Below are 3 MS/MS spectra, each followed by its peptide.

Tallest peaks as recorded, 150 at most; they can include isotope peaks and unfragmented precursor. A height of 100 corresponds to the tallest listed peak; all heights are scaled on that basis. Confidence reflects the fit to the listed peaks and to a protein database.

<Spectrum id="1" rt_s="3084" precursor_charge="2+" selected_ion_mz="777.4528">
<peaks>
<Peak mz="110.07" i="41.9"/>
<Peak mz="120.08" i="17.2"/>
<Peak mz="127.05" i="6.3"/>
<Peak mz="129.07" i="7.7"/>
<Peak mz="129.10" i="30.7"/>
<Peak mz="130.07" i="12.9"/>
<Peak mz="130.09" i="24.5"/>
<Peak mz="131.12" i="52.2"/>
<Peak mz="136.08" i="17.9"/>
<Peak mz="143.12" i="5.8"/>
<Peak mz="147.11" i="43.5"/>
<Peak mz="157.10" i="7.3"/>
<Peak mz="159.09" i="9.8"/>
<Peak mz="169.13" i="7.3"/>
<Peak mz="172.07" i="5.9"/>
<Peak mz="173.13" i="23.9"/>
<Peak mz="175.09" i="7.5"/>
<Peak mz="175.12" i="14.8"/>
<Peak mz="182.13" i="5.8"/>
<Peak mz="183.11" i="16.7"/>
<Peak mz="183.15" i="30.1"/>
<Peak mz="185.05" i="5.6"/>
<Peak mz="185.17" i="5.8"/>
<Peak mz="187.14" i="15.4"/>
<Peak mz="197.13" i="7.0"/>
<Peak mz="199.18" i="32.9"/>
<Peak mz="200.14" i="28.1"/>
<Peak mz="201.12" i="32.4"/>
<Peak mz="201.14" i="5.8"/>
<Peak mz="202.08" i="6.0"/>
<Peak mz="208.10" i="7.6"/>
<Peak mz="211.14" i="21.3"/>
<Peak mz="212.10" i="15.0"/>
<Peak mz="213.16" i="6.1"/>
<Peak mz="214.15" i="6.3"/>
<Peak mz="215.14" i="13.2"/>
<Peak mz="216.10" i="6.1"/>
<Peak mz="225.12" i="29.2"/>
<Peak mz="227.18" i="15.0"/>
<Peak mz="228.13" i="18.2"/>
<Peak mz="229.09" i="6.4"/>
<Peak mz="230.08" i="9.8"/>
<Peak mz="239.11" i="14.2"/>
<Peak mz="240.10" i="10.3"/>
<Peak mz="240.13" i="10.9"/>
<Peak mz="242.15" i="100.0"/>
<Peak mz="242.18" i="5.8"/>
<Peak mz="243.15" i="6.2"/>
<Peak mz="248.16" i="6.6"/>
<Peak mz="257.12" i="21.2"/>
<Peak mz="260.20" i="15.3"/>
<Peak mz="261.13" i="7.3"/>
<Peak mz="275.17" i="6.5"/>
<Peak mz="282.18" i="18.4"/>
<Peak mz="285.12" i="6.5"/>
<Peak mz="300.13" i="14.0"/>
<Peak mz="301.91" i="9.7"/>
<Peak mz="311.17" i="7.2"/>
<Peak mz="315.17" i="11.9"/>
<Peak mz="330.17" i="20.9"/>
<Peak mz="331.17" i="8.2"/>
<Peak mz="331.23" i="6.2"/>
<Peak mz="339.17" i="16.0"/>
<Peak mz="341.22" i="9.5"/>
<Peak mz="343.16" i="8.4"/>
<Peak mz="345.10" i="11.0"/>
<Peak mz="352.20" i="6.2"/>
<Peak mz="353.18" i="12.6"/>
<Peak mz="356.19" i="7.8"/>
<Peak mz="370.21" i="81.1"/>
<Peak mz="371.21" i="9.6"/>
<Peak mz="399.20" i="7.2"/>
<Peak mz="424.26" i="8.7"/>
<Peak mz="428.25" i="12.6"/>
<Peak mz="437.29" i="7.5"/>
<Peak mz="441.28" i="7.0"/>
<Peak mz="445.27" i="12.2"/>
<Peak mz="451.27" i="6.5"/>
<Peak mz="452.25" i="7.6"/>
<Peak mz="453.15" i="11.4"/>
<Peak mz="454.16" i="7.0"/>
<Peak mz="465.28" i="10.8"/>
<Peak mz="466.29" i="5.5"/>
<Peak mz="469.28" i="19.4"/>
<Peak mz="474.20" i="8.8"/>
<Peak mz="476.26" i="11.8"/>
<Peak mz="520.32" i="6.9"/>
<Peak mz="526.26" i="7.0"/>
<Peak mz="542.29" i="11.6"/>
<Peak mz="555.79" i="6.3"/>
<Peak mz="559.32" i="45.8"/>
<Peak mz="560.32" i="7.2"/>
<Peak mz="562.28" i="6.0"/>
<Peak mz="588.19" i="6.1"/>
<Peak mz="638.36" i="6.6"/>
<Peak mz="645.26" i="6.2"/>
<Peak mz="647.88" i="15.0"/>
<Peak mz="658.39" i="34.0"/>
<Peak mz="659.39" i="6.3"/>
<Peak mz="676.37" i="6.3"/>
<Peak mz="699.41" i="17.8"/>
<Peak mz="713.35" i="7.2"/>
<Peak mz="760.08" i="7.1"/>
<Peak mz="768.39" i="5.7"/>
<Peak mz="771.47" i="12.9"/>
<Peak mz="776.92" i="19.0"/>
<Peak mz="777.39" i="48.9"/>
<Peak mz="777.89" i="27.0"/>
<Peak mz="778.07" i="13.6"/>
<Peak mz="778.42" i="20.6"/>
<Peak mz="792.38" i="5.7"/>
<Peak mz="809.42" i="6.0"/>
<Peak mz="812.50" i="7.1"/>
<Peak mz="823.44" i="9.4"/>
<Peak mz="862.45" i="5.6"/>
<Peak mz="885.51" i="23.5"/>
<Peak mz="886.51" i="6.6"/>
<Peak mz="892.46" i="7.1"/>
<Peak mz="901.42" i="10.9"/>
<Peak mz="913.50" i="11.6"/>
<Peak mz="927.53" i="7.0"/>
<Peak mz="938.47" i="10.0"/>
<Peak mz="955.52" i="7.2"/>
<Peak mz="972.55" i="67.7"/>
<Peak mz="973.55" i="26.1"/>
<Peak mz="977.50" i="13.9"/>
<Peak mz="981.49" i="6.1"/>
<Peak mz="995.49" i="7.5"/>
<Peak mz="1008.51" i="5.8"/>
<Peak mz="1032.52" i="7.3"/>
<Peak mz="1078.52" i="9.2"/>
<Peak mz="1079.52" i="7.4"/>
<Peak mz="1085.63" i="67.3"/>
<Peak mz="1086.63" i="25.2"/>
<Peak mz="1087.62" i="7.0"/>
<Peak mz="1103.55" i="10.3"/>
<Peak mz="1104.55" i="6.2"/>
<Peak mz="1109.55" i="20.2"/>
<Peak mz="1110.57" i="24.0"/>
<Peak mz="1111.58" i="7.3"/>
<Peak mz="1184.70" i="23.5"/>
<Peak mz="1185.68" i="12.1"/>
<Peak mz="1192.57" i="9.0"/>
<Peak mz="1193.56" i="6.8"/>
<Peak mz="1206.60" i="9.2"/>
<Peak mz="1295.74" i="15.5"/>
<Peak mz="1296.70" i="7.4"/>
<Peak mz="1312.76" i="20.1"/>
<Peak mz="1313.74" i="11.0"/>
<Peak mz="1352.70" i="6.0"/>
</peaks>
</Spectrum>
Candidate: LQQVLSNLVNNAIK
ID confidence: 99%
Alternatives: n/a
Elemental formula: C68H120N20O21
Calculated monoisotopic mass: 1552.8937 Da
Precursor mass error: -1.7 ppm
Backbone bonds with an ion: 12 of 13
Ion assignments:
  147.11 y1
  260.20 y2
  331.23 y3
  445.27 y4
  559.32 y5
  658.39 y6
  771.47 y7
  885.51 y8
  972.55 y9
  1085.63 y10
  1184.70 y11
  1312.76 y12
  242.15 b2
  370.21 b3
  469.28 b4
  129.10 y1-H2O
  130.09 y1-NH3
  428.25 y4-NH3
  542.29 y5-NH3
  955.52 y9-NH3
  1295.74 y12-NH3
  647.88 y12-H2O++
  225.12 b2-NH3
  352.20 b3-H2O
  353.18 b3-NH3
  451.27 b4-H2O
  452.25 b4-NH3
  214.15 a2
  441.28 a4
  173.13 LS-CO internal
  183.11 LS-H2O internal
  185.17 VL-CO internal
  200.14 QV-CO internal
  201.12 LS internal
  202.08 SN internal
  213.16 VL internal
  228.13 QV internal
  229.09 NN internal
  257.12 QQ internal
  300.13 NNA internal
  315.17 LSN internal
  341.22 QVL internal
  356.19 QQV internal
  399.20 VNNA internal
  201.14 QV-CO internal 13C
  243.15 b2 13C
  371.21 b3 13C
  560.32 y5 13C
  659.39 y6 13C
  973.55 y9 13C
  1086.63 y10 13C

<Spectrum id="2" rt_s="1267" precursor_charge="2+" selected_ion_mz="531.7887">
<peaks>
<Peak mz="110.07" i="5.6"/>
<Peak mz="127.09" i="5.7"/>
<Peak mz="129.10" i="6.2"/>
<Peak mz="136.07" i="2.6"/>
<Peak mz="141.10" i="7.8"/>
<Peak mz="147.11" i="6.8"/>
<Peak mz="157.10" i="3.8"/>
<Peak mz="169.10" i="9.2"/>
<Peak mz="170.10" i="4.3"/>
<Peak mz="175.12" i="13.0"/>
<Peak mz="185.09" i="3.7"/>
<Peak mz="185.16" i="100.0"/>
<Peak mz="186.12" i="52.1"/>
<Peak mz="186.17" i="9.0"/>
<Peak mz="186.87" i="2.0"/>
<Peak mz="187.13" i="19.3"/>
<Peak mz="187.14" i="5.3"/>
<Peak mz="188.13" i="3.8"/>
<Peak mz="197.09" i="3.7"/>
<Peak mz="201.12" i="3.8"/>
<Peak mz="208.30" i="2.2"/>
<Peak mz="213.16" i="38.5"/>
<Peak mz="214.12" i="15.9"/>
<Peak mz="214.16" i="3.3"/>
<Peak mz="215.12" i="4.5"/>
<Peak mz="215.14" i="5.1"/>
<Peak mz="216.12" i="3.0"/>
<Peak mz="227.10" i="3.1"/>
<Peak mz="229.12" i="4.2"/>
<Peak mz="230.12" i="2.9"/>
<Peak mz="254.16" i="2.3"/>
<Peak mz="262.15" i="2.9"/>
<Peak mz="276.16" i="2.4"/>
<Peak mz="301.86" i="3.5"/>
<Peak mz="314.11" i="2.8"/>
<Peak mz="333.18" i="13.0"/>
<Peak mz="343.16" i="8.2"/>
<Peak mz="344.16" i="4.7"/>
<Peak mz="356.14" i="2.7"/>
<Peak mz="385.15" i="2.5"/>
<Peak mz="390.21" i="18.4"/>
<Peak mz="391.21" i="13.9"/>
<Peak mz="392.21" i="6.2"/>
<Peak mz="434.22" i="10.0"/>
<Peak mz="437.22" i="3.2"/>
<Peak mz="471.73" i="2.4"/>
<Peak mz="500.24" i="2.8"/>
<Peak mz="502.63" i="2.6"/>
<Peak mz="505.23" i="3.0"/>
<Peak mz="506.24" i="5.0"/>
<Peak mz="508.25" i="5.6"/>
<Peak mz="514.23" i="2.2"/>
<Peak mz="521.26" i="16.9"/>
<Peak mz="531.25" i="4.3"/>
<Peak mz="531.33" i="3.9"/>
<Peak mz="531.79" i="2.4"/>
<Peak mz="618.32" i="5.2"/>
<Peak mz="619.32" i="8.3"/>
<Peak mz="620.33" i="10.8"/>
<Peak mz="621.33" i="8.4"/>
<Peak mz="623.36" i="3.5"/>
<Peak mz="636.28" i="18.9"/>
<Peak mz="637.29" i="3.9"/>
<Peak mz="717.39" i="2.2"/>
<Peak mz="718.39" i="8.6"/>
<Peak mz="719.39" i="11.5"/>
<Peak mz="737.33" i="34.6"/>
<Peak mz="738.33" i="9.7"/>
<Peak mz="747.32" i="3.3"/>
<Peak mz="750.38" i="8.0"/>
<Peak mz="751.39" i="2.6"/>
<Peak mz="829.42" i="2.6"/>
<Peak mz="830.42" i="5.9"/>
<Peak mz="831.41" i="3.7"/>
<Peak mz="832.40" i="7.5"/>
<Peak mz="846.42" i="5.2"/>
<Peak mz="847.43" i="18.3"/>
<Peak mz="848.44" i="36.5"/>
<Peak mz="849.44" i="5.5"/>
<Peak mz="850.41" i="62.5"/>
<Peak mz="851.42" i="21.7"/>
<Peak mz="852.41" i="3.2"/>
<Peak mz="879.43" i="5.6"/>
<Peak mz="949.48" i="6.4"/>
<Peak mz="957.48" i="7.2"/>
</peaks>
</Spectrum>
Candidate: LVLTDSTGEK
ID confidence: 99%
Alternatives: n/a
Elemental formula: C45H79N11O18
Calculated monoisotopic mass: 1061.5605 Da
Precursor mass error: +2.2 ppm
Backbone bonds with an ion: 9 of 9
Ion assignments:
  147.11 y1
  276.16 y2
  333.18 y3
  434.22 y4
  521.26 y5
  636.28 y6
  737.33 y7
  850.41 y8
  949.48 y9
  213.16 b2
  129.10 y1-H2O
  832.40 y8-H2O
  185.16 a2
  187.14 LT-CO internal
  215.14 LT internal
  186.17 a2 13C
  214.16 b2 13C
  637.29 y6 13C
  738.33 y7 13C
  851.42 y8 13C
  852.41 y8 13C2

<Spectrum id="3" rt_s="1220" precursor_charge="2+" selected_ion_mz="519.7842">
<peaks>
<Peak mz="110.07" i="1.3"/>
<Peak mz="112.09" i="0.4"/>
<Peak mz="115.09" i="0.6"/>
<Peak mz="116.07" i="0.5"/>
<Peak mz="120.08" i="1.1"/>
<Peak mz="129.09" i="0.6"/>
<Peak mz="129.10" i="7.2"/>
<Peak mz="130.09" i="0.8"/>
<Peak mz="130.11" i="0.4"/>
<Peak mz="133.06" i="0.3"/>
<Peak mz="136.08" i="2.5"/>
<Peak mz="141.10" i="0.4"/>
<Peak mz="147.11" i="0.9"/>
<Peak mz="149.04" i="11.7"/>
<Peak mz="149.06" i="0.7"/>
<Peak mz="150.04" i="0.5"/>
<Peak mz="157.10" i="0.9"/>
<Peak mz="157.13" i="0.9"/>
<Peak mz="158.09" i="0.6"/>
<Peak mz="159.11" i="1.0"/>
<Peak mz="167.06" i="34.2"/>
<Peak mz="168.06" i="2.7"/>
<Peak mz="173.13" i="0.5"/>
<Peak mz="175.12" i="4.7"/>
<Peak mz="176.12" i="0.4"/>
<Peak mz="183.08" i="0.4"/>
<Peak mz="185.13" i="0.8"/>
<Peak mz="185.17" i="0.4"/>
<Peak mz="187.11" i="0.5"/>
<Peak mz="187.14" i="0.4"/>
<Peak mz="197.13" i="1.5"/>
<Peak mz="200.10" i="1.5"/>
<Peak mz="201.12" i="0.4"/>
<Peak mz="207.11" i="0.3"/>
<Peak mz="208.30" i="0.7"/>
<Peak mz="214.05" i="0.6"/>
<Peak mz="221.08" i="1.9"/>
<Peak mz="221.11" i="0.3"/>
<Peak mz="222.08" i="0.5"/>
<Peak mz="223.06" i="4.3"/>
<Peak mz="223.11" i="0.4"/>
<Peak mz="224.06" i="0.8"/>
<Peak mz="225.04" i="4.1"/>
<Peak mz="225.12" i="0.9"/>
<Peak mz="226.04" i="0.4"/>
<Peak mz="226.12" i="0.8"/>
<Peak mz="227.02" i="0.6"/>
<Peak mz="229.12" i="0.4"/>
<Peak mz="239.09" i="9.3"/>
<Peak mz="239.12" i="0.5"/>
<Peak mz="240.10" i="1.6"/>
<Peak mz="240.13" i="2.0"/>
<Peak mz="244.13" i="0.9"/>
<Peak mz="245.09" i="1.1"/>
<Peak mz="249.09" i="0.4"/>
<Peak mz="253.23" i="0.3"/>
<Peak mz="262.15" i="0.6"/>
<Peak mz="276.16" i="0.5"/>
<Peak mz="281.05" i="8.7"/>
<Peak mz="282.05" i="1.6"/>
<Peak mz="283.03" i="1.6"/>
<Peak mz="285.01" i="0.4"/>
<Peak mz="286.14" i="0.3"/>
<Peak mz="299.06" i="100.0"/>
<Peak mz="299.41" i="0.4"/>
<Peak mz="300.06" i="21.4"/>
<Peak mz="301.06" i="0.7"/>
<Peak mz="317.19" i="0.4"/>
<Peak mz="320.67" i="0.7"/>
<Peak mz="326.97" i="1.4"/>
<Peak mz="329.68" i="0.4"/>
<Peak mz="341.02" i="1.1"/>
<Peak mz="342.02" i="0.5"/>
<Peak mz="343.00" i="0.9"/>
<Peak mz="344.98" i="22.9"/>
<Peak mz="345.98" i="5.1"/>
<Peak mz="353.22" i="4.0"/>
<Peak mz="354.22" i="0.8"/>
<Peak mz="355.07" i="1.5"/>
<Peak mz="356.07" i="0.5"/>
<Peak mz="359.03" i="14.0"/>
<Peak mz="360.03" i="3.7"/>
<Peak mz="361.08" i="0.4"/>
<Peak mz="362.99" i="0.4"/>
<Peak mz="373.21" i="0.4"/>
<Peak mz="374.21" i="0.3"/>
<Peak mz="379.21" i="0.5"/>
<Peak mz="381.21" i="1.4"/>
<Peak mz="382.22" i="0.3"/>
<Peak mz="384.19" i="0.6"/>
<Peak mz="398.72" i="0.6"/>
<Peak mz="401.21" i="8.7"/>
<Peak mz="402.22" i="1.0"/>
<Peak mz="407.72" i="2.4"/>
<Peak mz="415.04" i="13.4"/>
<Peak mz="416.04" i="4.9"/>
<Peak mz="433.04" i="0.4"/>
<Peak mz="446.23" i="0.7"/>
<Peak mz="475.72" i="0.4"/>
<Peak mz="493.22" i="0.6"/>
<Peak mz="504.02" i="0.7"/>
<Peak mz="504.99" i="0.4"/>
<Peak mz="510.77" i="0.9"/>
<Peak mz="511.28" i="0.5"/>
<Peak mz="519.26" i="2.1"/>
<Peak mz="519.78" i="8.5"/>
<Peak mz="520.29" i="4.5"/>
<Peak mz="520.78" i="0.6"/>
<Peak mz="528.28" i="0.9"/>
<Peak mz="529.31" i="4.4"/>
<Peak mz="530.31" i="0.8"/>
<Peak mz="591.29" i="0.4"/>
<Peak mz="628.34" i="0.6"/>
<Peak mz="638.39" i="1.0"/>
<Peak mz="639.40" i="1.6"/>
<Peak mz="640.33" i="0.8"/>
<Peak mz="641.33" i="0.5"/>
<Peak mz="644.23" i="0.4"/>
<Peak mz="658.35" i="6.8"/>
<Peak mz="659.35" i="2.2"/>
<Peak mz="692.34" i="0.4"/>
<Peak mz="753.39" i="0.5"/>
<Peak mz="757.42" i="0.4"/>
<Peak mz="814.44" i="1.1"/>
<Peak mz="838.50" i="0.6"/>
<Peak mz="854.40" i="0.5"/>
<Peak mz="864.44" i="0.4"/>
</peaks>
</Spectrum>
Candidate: (pyro)-QLGVEKPER
ID confidence: 90%
Alternatives: n/a
Elemental formula: C45H75N13O15
Calculated monoisotopic mass: 1037.5506 Da
Precursor mass error: +3.2 ppm
Backbone bonds with an ion: 6 of 8
Ion assignments:
  175.12 y1
  401.21 y3
  529.31 y4
  658.35 y5
  329.68 y5++
  757.42 y6
  379.21 y6++
  814.44 y7
  407.72 y7++
  225.12 b2
  381.21 b4
  864.44 b8
  158.09 y1-NH3
  384.19 y3-NH3
  640.33 y5-H2O
  320.67 y5-H2O++
  398.72 y7-H2O++
  207.11 b2-H2O
  493.22 b5-NH3
  197.13 a2
  353.22 a4
  510.77 precursor-H2O++
  519.78 precursor++
  112.09 immonium R-NH3
  176.12 y1 13C
  354.22 a4 13C
  382.22 b4 13C
  402.22 y3 13C
  511.28 precursor-H2O++ 13C
  520.29 precursor++ 13C
  520.78 precursor++ 13C2
  530.31 y4 13C
  659.35 y5 13C

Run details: Protease used: trypsin. Measured on Q Exactive (HCD).